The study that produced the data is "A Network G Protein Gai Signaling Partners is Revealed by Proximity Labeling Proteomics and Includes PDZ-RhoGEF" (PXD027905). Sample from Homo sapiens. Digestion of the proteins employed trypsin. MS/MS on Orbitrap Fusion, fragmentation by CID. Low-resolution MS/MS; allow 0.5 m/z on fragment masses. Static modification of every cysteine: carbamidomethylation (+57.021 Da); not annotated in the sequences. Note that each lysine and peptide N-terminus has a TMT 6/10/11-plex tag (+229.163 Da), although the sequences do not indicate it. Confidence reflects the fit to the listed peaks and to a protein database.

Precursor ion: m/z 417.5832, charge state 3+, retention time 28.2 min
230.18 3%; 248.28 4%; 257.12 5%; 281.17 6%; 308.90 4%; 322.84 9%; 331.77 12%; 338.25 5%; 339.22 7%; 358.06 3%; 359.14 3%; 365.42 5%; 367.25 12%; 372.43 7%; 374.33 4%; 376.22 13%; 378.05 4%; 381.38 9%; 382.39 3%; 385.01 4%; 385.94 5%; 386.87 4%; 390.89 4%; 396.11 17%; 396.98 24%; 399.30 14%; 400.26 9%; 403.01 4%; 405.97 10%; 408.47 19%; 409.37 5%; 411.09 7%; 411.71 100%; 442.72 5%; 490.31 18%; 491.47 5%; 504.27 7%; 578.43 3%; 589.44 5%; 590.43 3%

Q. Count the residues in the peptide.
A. 7 residues in total.

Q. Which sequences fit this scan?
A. HHGTVNK (almost certain)

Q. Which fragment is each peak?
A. 376.22 [y1+] | 490.31 [y2+] | 589.44 [y3+] | 374.33 [y5++] | 442.72 [y6++] | 367.25 [b1+] | 504.27 [b2+] | 331.77 [b4++] | 381.38 [b5++] | 322.84 [b4-H2O++] | 339.22 [a1+] | 411.71 [p-H2O+++] | 491.47 [y2+ M+1]

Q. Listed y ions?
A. y1, y2, y3, y5 and y6.

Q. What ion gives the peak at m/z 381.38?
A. What appears at m/z 381.38 is b5++, namely the first 5 residues (HHGTV), charge 2+.